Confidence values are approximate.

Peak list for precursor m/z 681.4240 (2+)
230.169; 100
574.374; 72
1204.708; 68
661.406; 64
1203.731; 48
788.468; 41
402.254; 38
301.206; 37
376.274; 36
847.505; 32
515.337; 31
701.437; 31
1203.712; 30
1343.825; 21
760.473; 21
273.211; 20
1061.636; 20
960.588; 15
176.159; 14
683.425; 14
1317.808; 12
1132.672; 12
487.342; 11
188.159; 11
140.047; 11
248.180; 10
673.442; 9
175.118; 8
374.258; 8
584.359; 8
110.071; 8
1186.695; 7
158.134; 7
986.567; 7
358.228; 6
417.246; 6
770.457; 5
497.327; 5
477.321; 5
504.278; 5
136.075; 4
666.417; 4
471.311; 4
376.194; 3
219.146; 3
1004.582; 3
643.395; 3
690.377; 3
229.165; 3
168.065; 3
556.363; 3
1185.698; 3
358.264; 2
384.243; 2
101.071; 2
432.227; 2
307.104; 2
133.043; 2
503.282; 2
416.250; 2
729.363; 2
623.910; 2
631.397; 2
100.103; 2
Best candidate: [+229.1629]-ATLSVSPTK[+229.1629] - 99%
Formula: C55[13C]8H110N12[15N]2O18 | Precursor error: +0.2 ppm | Cleavages seen: 8 of 8 | Protein: Suppressor of Ty 6 homolog (NEMVEDRAFT_v1g192816, A7SRR7)
Fragment ions: {"cleaved tag": 230.169, "a1": 273.211, "b1": 301.206, "y1-H2O": 358.264, "a2": 374.258, "y1": 376.274, "b2-H2O": 384.243, "b2": 402.254, "y2": 477.321, "a3": 487.342, "b3-H2O": 497.327, "b3": 515.337, "y3-H2O": 556.363, "y3": 574.374, "b4-H2O": 584.359, "y4-H2O": 643.395, "y4": 661.406, "a5": 673.442, "b5-H2O": 683.425, "b5": 701.437, "y5": 760.473, "b6-H2O": 770.457, "b6": 788.468, "y6": 847.505, "y7": 960.588, "b8": 986.567, "y8": 1061.636}

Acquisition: Biological source: Nematostella vectensis. Recorded for this sample: material: decellularized mesoglea (extracellular matrix). Protease for the digest: trypsin. Mass spectrometer: Q Exactive.